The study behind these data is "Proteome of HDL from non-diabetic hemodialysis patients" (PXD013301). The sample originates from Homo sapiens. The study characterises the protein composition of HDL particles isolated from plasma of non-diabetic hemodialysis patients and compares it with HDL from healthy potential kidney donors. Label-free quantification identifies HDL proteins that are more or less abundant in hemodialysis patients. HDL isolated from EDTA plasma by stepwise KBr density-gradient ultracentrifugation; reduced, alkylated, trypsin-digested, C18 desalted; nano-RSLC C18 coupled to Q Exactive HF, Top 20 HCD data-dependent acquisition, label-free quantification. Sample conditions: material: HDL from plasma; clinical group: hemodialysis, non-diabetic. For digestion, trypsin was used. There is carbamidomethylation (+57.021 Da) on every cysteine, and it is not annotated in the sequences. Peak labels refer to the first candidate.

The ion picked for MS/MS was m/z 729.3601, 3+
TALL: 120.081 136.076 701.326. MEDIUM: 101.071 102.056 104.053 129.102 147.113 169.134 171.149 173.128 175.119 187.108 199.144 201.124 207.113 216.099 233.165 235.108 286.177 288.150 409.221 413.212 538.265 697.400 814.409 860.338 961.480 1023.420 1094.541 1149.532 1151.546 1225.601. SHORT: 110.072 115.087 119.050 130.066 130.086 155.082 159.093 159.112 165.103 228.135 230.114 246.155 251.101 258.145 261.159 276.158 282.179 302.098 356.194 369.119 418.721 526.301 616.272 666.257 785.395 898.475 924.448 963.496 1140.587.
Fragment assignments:
immonium E: 102.056
immonium M: 104.053
immonium F: 120.081
immonium Y: 136.076
y(1): 175.119
a(2): 207.113
internal-FL-CO: 233.165
b(2): 235.108
y(2): 246.155
internal-FL: 261.159
y(3): 409.221
y(4): 538.265
y(5): 701.326
y(6): 814.409
b(8): 924.448
y(7): 961.480
b(10): 1094.541
y(9): 1149.532
b(11): 1225.601
Suggested sequence: YAEAKDVFLGMFLYEYAR (prob. 99%)
Modifications: none | Formula: C104H148N22O28S | Monoisotopic mass: 2185.0554 Da | Bond coverage: 11 of 17 | Protein's organism: Homo sapiens | Precursor neutral mass: 2185.058 Da | Cleavage: one end was not made by the enzyme | Order not fixed by the main ion series: Y1-A2, E3-F8